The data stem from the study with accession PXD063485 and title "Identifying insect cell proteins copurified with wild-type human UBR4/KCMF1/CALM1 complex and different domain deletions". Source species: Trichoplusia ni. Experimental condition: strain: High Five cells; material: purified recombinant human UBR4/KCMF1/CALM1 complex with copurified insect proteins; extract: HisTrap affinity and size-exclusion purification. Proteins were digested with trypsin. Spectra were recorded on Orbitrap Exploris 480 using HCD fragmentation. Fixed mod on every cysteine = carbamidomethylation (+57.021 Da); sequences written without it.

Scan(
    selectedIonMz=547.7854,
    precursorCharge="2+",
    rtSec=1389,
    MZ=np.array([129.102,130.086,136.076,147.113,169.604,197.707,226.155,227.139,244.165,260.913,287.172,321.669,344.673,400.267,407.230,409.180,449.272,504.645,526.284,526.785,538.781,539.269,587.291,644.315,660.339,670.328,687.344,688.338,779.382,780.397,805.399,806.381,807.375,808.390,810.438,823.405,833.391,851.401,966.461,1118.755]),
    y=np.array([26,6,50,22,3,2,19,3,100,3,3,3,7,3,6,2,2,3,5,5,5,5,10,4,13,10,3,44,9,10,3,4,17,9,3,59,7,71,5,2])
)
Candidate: (+43.01)-ATRTNTYPK
Chance of being right: 0.75
Lower-ranked matches: another sequence or form (0.25)
Explained peaks:
  129.102 y1-H2O
  130.086 y1-NH3
  136.076 Y immonium
  147.113 y1
  226.155 y2-H2O
  227.139 y2-NH3
  244.165 y2
  344.673 b6++
  407.230 y3
  538.781 precursor-H2O++
  539.269 precursor-NH3++
  587.291 b5
  660.339 a6
  670.328 b6-H2O
  688.338 b6
  823.405 a7
  833.391 b7-H2O
  851.401 b7